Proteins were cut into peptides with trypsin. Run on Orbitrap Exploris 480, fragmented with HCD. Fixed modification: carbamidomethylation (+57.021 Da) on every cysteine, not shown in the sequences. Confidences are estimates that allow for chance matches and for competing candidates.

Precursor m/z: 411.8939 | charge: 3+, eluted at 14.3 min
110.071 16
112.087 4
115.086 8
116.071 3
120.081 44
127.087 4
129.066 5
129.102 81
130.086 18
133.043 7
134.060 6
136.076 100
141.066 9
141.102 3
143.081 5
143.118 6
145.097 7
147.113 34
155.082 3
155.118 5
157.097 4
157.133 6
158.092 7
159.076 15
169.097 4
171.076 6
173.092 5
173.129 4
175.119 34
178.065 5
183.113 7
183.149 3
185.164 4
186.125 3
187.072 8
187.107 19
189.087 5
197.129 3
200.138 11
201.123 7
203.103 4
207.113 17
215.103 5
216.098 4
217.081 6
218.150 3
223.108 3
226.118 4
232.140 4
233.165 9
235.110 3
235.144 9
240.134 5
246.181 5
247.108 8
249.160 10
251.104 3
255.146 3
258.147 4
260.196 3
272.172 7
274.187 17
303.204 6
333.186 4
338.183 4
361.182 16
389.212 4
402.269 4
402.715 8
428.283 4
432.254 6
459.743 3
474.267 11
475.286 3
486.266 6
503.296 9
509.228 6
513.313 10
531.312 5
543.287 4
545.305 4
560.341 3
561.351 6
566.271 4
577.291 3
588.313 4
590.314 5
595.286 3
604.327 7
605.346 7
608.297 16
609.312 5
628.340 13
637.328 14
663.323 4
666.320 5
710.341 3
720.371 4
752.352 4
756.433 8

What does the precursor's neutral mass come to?
A neutral mass of 1232.660 Da follows from (m/z − 1.00728) × 3.

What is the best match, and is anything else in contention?
- VYSQKDQLPR (prob. 0.90)

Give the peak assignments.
[(136.08, "imm Y"), (175.12, "y1"), (361.18, "b6²⁺"), (628.34, "y5"), (513.31, "y4"), (235.14, "a2"), (756.43, "y6"), (158.09, "y1-NH3"), (272.17, "y2"), (486.27, "y8²⁺"), (112.09, "imm R-NH3"), (588.31, "b5-H2O"), (255.15, "y2-NH3")]

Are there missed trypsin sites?
Number missed: 1, directly after K5.